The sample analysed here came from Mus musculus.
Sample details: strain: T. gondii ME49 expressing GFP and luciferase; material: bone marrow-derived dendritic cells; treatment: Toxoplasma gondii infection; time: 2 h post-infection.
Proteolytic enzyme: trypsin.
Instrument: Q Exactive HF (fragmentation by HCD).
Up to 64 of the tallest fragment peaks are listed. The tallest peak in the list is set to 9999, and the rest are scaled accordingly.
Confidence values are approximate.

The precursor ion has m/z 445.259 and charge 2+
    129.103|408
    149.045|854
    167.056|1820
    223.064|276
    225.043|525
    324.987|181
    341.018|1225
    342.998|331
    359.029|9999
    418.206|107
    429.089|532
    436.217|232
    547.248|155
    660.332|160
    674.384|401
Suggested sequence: SKGEVTLR (confidence 60%)
Measured neutral mass: 888.503 Da
Ions assigned: y6+ = 674.384